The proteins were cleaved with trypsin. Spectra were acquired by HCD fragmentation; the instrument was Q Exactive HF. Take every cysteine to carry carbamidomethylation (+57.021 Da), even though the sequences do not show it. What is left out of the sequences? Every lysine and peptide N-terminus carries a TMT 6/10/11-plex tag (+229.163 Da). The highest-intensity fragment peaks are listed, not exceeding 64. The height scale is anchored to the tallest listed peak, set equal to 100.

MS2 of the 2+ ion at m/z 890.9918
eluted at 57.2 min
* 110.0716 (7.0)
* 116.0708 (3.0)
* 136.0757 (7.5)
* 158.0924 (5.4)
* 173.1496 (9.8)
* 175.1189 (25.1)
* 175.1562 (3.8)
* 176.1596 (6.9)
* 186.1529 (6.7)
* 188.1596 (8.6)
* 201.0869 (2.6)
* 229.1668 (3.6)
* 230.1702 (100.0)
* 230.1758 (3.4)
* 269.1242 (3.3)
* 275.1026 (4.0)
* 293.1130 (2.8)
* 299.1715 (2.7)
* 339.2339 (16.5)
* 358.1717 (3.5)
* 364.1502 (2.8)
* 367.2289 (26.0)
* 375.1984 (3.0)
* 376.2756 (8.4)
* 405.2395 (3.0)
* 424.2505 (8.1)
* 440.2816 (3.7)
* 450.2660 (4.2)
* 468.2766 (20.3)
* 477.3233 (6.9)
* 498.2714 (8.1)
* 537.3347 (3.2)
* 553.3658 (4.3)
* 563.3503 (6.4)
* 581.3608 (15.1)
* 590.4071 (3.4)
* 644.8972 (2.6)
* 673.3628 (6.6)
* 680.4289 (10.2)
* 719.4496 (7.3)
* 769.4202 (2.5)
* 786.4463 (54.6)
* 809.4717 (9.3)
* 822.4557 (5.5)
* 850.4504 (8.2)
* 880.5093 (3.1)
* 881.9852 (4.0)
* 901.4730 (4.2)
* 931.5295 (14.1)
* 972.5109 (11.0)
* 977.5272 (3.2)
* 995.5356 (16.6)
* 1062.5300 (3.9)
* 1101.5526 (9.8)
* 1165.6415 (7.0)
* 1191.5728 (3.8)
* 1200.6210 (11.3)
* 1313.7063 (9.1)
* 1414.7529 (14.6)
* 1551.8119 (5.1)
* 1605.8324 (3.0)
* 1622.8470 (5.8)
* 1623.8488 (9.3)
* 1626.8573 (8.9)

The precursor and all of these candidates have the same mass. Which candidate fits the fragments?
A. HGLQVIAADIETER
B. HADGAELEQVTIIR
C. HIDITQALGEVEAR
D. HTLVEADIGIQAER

Final answer: D, HTLVEADIGIQAER. Ion types: b and y; matched: 5 for A, 3 for B, 6 for C and 19 for D.

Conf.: 99%
Explained peaks: 110.0716 immonium H; 158.0924 y1-NH3; 175.1189 y1; 201.0869 internal EA; 230.1702 intact tag; 299.1715 internal GIQ; 339.2339 a1; 358.1717 y3-NH3; 367.2289 b1; 375.1984 y3; 440.2816 a2; 450.2660 b2-H2O; 468.2766 b2; 498.2714 b7++; 553.3658 a3; 563.3503 b3-H2O; 581.3608 b3; 673.3628 y6; 680.4289 b4; 769.4202 y7-NH3; 786.4463 y7; 809.4717 b5; 880.5093 b6; 881.9852 parent-H2O++; 901.4730 y8; 972.5109 y9; 977.5272 b7-H2O; 995.5356 b7; 1101.5526 y10; 1165.6415 b9; 1200.6210 y11; 1313.7063 y12; 1414.7529 y13